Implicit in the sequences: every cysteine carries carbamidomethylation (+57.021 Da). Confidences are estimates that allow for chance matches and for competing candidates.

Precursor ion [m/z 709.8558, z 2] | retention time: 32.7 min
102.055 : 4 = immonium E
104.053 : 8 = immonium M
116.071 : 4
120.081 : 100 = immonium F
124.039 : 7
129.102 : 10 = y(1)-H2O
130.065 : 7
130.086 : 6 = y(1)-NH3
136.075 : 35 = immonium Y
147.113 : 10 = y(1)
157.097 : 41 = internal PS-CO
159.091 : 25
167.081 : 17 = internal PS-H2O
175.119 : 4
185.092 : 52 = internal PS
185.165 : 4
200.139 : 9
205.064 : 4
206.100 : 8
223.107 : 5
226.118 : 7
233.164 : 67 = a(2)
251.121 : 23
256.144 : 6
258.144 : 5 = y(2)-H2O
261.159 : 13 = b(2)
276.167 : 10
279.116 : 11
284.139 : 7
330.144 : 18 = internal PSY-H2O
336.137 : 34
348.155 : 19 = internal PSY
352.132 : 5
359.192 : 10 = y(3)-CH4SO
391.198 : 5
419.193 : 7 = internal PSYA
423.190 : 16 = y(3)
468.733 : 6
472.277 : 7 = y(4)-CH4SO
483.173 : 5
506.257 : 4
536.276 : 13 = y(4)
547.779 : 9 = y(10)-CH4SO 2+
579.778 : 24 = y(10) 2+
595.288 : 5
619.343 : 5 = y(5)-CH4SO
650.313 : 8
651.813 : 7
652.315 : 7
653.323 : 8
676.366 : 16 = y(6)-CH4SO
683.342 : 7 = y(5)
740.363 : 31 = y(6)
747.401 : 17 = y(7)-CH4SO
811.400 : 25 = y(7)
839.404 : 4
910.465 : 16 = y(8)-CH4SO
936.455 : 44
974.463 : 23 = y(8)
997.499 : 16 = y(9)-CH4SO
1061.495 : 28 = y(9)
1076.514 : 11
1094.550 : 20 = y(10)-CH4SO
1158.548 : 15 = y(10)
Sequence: FLPSYAGFLM(+15.99)EK (confidence 0.99)
Formula: C68H99N13O18S | Calculated mass: 1417.6952 Da | Cleavages seen: 9 of 11 | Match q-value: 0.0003
Probably co-isolated: MFGM(+15.99)PWFTETR/2 at m/z 709.82, with y(1) 175.119, y(2) 276.167, b(2) 279.116, b(3) 336.137, b(4) 483.173, y(4) 506.257, y(5) 653.323, y(6) 839.404, y(7) 936.455

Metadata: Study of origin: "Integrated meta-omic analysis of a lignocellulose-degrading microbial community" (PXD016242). Proteolysis: trypsin. Fragment spectra were generated by HCD and measured on Q Exactive.